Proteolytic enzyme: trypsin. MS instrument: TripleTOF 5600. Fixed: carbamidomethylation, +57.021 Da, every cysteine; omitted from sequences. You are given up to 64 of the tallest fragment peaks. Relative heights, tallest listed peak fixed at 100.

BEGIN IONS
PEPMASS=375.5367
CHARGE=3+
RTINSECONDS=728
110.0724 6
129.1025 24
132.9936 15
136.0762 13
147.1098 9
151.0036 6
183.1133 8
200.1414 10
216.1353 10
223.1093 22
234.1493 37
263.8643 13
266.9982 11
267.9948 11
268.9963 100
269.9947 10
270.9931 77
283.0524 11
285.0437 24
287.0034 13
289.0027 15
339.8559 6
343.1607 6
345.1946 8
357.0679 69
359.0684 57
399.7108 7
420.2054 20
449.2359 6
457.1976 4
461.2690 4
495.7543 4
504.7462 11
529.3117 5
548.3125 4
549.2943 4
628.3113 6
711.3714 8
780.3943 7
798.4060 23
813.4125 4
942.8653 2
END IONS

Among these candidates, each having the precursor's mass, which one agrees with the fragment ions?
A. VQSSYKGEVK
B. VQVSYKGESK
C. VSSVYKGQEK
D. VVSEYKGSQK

Final answer: B, VQVSYKGESK.

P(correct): 99%
Explained peaks: 234.1493 is y2, 129.1025 is y1-H2O, 798.4060 is y7, 420.2054 is y4, 136.0762 is immonium Y, 504.7462 is y9-NH3^2, 200.1414 is a2, 216.1353 is y2-H2O, 711.3714 is y6, 399.7108 is y7^2, 780.3943 is y7-H2O, 449.2359 is y8^2, 548.3125 is y5